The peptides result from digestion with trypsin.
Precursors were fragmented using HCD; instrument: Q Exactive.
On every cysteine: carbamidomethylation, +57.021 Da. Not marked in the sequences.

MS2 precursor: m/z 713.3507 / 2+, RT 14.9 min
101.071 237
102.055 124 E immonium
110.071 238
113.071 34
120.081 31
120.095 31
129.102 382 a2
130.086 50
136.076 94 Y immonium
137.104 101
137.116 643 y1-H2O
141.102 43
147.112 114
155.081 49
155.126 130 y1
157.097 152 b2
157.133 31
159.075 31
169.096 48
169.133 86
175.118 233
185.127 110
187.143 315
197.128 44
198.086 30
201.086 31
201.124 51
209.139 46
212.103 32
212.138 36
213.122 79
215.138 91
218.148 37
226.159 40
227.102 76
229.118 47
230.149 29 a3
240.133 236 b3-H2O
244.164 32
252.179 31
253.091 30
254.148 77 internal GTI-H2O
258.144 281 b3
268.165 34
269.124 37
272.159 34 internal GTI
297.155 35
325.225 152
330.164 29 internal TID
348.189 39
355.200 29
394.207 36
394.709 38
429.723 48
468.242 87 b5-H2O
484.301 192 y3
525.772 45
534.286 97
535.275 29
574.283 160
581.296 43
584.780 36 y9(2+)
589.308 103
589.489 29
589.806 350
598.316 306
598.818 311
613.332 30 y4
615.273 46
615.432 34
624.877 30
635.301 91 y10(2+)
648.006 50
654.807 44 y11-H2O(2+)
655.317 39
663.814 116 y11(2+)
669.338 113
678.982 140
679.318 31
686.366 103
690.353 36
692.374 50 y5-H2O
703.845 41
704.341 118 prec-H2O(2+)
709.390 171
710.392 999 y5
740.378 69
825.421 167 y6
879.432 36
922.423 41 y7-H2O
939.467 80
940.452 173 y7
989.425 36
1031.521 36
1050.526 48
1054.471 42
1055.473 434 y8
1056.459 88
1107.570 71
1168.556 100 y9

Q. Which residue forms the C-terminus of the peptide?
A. Lysine, i.e. K.

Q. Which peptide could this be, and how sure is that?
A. VGTIDDDPEYR(+10.01)K(+8.01) [high]

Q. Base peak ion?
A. Ion y5 is the peak at m/z 710.392: the last 5 residues (PEYRK), charge 1+.

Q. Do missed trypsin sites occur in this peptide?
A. No missed cleavages.